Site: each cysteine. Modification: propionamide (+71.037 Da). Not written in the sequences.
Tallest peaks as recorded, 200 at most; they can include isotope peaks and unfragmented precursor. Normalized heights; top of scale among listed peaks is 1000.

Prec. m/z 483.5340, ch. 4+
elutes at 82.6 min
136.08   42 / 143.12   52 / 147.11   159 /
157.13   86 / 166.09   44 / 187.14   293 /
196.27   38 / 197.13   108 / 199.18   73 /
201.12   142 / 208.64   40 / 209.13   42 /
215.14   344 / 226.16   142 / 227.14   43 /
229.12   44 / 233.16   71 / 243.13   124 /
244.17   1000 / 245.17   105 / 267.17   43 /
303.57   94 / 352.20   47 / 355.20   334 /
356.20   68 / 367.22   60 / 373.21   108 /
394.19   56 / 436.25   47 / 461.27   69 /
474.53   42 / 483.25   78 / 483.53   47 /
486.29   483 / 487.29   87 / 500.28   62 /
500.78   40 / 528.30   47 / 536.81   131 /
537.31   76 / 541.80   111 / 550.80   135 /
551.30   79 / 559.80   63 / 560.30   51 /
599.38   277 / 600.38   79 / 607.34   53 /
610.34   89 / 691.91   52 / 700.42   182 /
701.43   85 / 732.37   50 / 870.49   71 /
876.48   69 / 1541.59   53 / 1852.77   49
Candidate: ELKKEELFTLTLIEPK 0.99
PTMs: none
Formula: C90H151N19O27
Calculated mass: 1930.1027 Da
Share of listed intensity explained: 62%
Backbone bonds with an ion: 9 of 15
Protein: PDZ domain-containing protein GIPC2 (GIPC2, Q1JQD4)
Protein positions: 184-199
Species: Bos taurus
Fragment matches: 244.17 y2, 486.29 y4, 215.14 a2, 355.20 y3-H2O, 599.38 y5, 700.42 y6, 147.11 y1, 226.16 y2-H2O, 550.80 b9-H2O++, 243.13 b2, 373.21 y3, 245.17 y2 isotope, 487.29 y4 isotope, 600.38 y5 isotope, 551.30 b9-H2O++ isotope, 870.49 b7, 356.20 y3-H2O isotope, 559.80 b9++, 500.28 b8-H2O++, 607.34 b10-H2O++, 483.53 prec++++, 227.14 y2-NH3, 500.78 b8-H2O++ isotope

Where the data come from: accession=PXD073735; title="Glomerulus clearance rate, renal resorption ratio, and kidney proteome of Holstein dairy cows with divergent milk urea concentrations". Species: Bos taurus. Peptides were generated by digestion with trypsin. The mass spectrometer used for acquisition was Q Exactive HF.